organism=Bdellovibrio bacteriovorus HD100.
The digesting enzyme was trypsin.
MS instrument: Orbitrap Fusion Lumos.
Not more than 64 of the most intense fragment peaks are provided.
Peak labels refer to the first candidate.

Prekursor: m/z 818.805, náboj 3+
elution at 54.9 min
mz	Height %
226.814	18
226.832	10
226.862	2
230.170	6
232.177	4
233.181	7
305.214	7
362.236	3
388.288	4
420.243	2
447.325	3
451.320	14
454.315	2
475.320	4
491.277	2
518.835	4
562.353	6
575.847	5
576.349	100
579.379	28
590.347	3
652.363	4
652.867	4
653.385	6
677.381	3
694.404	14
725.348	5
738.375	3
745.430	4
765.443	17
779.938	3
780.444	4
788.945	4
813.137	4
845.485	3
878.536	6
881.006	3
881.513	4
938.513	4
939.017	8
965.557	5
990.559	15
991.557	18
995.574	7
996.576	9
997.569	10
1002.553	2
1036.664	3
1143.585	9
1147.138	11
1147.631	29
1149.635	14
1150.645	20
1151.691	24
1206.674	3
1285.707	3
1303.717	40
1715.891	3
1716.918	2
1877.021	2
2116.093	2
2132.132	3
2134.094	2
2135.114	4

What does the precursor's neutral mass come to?
Result 2453.393 Da; calc: (m/z − 1.00728) × 3.

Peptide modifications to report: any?
Yes. Modification entry: a TMTpro tag on the N-terminus, a TMTpro tag on K3 and a TMTpro tag on K15.

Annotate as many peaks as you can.
305.21 -> cleaved tag; 362.24 -> b1; 447.33 -> a2; 451.32 -> y1; 454.32 -> b3^2; 475.32 -> b2; 518.84 -> b4^2; 562.35 -> y2-NH3; 576.35 -> b5^2; 579.38 -> y2; 652.36 -> y10^2; 652.87 -> y10^2+i; 653.39 -> b7^2; 677.38 -> y3-NH3; 694.40 -> y3; 745.43 -> b9^2; 765.44 -> y4; 779.94 -> b10-H2O^2; 780.44 -> b10-H2O^2+i; 788.95 -> b10^2; 813.14 -> parent-NH3^3; 845.49 -> b11^2; 881.01 -> b12^2; 881.51 -> b12^2+i; 938.51 -> b13^2; 939.02 -> b13^2+i; 965.56 -> y6; 1002.55 -> b14^2; 1036.66 -> b4; 1149.64 -> y8; 1150.65 -> y8+i; 1151.69 -> b5; 1206.67 -> y9; 1285.71 -> y10-H2O; 1303.72 -> y10

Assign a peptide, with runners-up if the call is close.
[TMTpro]-GIK[TMTpro]EDPGPSSLADQK[TMTpro] [99%]

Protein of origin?
Organic solvent tolerance-like N-terminal domain-containing protein (Bd0840, Q6MPL1), residues 57 to 71.